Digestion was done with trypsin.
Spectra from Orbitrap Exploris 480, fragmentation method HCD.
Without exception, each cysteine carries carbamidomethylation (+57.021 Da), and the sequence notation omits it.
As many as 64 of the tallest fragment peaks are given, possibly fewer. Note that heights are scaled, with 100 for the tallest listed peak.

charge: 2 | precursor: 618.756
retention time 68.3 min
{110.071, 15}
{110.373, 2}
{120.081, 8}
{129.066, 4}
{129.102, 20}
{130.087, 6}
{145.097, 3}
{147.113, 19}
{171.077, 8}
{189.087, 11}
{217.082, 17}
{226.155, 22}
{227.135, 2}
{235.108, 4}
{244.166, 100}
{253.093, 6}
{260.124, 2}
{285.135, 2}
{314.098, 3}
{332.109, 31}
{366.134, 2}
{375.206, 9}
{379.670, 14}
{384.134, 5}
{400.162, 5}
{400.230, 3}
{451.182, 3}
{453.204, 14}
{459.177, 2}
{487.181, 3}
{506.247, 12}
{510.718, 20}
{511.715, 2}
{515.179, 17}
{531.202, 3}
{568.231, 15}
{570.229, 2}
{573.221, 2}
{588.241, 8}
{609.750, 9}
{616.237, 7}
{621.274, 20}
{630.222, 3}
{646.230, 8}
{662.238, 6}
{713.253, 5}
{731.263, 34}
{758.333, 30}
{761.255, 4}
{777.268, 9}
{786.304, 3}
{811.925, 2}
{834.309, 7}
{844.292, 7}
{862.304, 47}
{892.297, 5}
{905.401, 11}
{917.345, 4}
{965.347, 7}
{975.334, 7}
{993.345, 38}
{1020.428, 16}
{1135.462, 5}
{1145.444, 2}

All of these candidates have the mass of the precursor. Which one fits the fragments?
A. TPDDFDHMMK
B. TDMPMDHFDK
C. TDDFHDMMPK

The answer is TDDFHDMMPK, option C. b and y ions matched: 3 for A, 6 for B and 20 for C.

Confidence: confident
Fragment matches:
244.166,y2
862.304,b7
993.345,b8
731.263,b6
332.109,b3
758.333,y6
226.155,y2-H2O
129.102,y1-H2O
621.274,y5
510.718,y8²⁺
147.113,y1
217.082,b2
1020.428,y8
568.231,y9²⁺
110.071,immonium H
453.204,y7²⁺
379.670,y6²⁺
506.247,y4
905.401,y7
189.087,a2
609.750,prec-H2O²⁺
375.206,y3
588.241,a5
120.081,immonium F
616.237,b5
975.334,b8-H2O
965.347,a8
834.309,a7
844.292,b7-H2O
130.087,y1-NH3
253.093,HD internal
400.162,DFH internal
713.253,b6-H2O
1135.462,y9
384.134,HDM internal
314.098,b3-H2O
531.202,FHDM internal
285.135,FH internal
366.134,b6²⁺